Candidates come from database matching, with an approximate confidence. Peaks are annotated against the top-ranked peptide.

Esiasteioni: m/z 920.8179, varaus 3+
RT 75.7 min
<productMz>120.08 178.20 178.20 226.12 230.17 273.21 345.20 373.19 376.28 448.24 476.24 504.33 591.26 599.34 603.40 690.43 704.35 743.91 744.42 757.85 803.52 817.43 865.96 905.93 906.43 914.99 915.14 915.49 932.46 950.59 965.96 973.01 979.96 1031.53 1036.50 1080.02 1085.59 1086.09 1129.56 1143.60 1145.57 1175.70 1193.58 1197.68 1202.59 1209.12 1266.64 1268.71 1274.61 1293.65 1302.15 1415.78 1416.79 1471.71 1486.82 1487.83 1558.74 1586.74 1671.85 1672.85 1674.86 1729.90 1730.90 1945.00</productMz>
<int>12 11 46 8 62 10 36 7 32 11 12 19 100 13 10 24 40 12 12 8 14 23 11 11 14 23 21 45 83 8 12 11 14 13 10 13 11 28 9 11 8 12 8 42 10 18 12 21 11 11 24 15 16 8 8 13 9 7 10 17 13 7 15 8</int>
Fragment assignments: no ion series assigned
Rank 1: none found

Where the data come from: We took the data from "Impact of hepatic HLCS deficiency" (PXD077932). The sample comes from Mus musculus. Sample details: run type: fraction series; material: liver; genotype: Hlcs floxed; time: 24 h fasted; tmt mix: eGFP-injected control and iCre-injected Hlcs liver knockout; fraction: 6. Proteolytic enzyme: trypsin. Peptides were fragmented with HCD and the spectra were recorded on Orbitrap Fusion Lumos.